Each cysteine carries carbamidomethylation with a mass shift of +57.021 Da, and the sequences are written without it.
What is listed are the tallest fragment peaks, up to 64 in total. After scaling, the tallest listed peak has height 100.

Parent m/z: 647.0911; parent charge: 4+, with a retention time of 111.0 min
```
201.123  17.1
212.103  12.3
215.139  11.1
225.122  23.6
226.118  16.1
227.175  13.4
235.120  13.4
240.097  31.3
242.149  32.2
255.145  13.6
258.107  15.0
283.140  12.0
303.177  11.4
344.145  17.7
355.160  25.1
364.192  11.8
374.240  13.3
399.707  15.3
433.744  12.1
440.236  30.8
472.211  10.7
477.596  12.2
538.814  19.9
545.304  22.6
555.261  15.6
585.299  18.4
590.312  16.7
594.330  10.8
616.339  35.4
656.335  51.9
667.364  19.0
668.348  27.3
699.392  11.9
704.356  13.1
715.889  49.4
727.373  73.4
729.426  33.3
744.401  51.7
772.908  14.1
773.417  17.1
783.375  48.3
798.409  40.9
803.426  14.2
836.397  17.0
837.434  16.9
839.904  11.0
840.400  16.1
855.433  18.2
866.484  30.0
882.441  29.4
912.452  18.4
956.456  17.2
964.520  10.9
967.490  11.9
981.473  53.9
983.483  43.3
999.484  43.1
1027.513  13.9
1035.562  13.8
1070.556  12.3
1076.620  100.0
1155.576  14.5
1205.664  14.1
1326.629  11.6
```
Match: RGEELAAAGGSVGPGAEPLHLAGLAER
Reliability: 99%
Calculated monoisotopic mass: 2584.3358 Da | Error: -0.2 ppm | Matched intensity: 62% | Backbone bonds with an ion: 17 of 26 | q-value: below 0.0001 | Source protein: Spectrin beta chain (Sptbn4, Q8VIE5) | Position in protein: 717-743 | Species: Mus musculus | Neutral mass: 2584.335 Da | Order not fixed by the main ion series: R1-E4, G15-A16, P18-L19, G23-R27
What each peak is:
545.304	y5
616.339	y6 +A
729.426	y7 +L
866.484	y8 +H
433.744	y8(2+)
1076.620	y10 +PL
538.814	y10(2+)
1205.664	y11 +E
667.364	y13(2+) +GA
715.889	y14(2+) +P
477.596	y14(3+)
744.401	y15(2+) +G
472.211	b4
585.299	b5 +L
656.335	b6 +A
727.373	b7 +A
364.192	b7(2+)
798.409	b8 +A
399.707	b8(2+)
855.433	b9 +G
912.452	b10 +G
999.484	b11 +S
1155.576	b13 +VG
594.330	y11-H2O(2+)
981.473	b11-H2O
212.103	internal GPG
226.118	internal PGA
240.097	internal GAE-H2O
242.149	internal LAG
258.107	internal GAE
283.140	internal GPGA
355.160	internal PGAE

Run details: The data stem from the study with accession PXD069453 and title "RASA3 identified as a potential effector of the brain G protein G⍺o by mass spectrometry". The specimen is from Mus musculus. The digesting enzyme was trypsin. MS/MS acquired on Q Exactive Plus.